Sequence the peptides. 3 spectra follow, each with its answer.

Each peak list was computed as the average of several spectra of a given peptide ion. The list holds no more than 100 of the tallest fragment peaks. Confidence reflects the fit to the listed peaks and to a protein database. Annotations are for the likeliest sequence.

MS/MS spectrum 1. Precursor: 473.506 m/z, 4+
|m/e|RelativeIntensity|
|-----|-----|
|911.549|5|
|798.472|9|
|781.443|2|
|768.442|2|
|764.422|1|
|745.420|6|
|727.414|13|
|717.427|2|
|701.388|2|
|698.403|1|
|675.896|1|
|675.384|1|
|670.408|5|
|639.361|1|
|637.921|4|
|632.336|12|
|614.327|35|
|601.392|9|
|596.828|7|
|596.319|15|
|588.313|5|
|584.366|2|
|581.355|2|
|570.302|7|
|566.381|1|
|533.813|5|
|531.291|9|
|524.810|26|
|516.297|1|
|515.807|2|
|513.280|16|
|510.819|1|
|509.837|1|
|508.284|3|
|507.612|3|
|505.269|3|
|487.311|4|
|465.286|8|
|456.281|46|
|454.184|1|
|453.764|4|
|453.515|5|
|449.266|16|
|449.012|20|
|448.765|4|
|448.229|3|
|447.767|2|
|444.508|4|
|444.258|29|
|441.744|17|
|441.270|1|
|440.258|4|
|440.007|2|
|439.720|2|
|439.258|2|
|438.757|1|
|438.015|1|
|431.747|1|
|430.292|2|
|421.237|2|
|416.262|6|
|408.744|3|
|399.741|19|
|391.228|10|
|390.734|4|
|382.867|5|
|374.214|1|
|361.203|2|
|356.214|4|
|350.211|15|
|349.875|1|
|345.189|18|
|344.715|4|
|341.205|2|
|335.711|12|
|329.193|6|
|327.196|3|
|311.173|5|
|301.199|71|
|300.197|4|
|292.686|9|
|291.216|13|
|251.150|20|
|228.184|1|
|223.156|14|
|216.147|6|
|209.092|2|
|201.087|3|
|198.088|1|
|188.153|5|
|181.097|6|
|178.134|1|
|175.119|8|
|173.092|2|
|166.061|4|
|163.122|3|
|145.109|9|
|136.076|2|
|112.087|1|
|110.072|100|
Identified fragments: y1 +K[+144.1021] at 291.22 | y4 +PGR at 601.39 | y4 2+ at 301.20 | y7 2+ +LQS[+79.9663] at 505.27 | y8 3+ +H at 382.87 | b1 +[+144.1021]-A at 216.15 | b2 +E at 345.19 | b3 +V at 444.26 | b4 +S at 531.29 | b5 +T at 632.34 | b6 +I at 745.42 | b7 2+ +H at 441.74 | y2-NH3 at 430.29 | y3-NH3 at 487.31 | y4-NH3 at 584.37 | y4-NH3 2+ at 292.69 | y5-H3PO4 at 670.41 | y5-H3PO4 2+ at 335.71 | y6-H3PO4 at 798.47 | y6-H3PO4 2+ at 399.74 | y6-H2O 2+ at 439.72 | y7-H3PO4 at 911.55 | y7-H3PO4 2+ at 456.28 | y8-H3PO4 2+ at 524.81 | y9-H3PO4 2+ at 581.36 | y11-H3PO4 2+ at 675.38 | b4-H2O at 513.28 | b5-H2O at 614.33 | b6-H2O at 727.41 | b10-H3PO4 2+ at 596.83 | a1 at 188.15 | a3 at 416.26 | a6 at 717.43 | p-H3PO4 4+ at 449.01 | int. IH-CO at 223.16 | int. IH at 251.15 | int. TIHL at 465.29 | immonium H at 110.07 | immonium R-NH3 at 112.09 | cleaved tag at 145.11 | p-H3PO4 4+ iso1 at 449.27 | y11-H3PO4 2+ iso1 at 675.90
Top candidate: [+144.1021]-AEVSTIHLQS[+79.9663]PGRK[+144.1021] 99%
Bond coverage: 9 of 13

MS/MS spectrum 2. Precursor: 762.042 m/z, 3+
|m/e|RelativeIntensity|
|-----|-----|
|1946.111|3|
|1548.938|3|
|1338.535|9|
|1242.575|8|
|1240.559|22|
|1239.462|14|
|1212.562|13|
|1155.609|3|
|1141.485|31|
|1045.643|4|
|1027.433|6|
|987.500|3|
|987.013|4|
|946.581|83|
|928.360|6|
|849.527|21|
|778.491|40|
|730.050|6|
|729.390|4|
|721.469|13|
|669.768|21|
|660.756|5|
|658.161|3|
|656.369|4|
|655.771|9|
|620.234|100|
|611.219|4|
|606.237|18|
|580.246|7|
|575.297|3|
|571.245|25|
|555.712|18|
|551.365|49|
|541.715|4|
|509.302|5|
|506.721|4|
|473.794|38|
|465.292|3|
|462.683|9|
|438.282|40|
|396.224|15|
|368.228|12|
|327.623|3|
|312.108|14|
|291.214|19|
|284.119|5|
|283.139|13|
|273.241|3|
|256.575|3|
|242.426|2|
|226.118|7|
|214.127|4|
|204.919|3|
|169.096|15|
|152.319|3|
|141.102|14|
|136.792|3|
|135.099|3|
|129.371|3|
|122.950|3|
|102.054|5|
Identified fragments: y1 +K[+144.1021] at 291.21 | y2 +F at 438.28 | y3 +L at 551.37 | y5 +GI at 721.47 | y6 +G at 778.49 | y7 +A at 849.53 | y8 +P at 946.58 | y8 2+ at 473.79 | y9 +V at 1045.64 | y17 2+ at 987.01 | b1 +[+144.1021]-S[+79.9663] at 312.11 | b6 2+ at 462.68 | b8 2+ +GE at 555.71 | b9 +E at 1239.46 | b9 2+ at 620.23 | b10 +V at 1338.54 | b10 2+ at 669.77 | b8-H3PO4 2+ at 506.72 | b9-H3PO4 at 1141.49 | b9-H3PO4 2+ at 571.25 | b10-H3PO4 at 1240.56 | b10-H2O 2+ at 660.76 | int. PA-CO at 141.10 | int. PA at 169.10 | int. PAG at 226.12 | int. PAGG at 283.14 | int. PAGGI at 396.22 | int. PAGGIL at 509.30 | immonium E at 102.05 | y17 2+ iso1 at 987.50
Top candidate: [+144.1021]-S[+79.9663]PDREDGEEVPAGGILFK[+144.1021] 99%
Bond coverage: 11 of 17

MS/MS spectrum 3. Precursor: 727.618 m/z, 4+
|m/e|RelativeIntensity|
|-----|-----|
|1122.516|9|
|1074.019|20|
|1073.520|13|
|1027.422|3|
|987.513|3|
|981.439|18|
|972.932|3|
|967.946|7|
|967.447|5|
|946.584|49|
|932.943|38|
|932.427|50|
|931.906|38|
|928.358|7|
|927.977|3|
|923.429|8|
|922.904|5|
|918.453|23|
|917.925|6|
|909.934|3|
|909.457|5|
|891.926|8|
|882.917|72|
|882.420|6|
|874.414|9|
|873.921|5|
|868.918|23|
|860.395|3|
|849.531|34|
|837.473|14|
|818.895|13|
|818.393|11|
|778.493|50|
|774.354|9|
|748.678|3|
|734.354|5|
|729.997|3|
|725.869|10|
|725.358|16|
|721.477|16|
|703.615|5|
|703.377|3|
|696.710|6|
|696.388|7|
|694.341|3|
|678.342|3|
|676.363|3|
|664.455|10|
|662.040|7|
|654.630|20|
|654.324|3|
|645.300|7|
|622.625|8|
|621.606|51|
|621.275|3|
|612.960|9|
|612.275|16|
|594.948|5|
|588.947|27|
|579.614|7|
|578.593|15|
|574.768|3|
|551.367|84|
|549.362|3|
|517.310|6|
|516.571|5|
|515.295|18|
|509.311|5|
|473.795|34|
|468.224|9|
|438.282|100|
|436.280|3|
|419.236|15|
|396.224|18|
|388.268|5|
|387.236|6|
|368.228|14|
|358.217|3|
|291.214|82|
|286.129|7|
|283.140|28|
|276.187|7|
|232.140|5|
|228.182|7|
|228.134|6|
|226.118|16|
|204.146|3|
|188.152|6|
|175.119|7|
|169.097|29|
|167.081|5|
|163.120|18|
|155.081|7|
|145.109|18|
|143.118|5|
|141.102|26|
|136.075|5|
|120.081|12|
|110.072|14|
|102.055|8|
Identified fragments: y1 +K[+144.1021] at 291.21 | y2 +F at 438.28 | y3 +L at 551.37 | y3 2+ at 276.19 | y4 +I at 664.46 | y5 +G at 721.48 | y6 +G at 778.49 | y7 +A at 849.53 | y8 +P at 946.58 | y8 2+ at 473.80 | b1 +[+144.1021]-S at 232.14 | b4 +SPV at 515.30 | b7 2+ +PRS[+79.9663] at 468.22 | b12 2+ at 774.35 | b12 3+ at 516.57 | b14 3+ +GE at 578.59 | b15 2+ +E at 931.91 | b15 3+ at 621.61 | b16 2+ +V at 981.44 | b16 3+ at 654.63 | b20 2+ at 1122.52 | b20 3+ at 748.68 | b7-H3PO4 at 837.47 | b7-H3PO4 2+ at 419.24 | b12-H3PO4 2+ at 725.36 | b14-H3PO4 2+ at 818.39 | b15-H3PO4 2+ at 882.92 | b15-H2O 2+ at 922.90 | b16-NH3 2+ at 972.93 | b20-H3PO4 2+ at 1073.52 | a1 at 204.15 | int. PA-CO at 141.10 | int. PA at 169.10 | int. PAG at 226.12 | int. GGI at 228.13 | int. PAGG at 283.14 | int. PAGGI at 396.22 | int. PAGGIL at 509.31 | immonium E at 102.06 | immonium F at 120.08 | cleaved tag at 145.11 | b12-H3PO4 2+ iso1 at 725.87 | b14-H3PO4 2+ iso1 at 818.90 | b20-H3PO4 2+ iso1 at 1074.02
Top candidate: [+144.1021]-SSPVPRS[+79.9663]PDREDGEEVPAGGILFK[+144.1021] 90%; [+144.1021]-SS[+79.9663]PVPRSPDREDGEEVPAGGILFK[+144.1021] 10%
The peaks do not settle the modification site.
Bond coverage: 14 of 23

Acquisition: Sample: Mus musculus. The spectra were recorded with HCD fragmentation.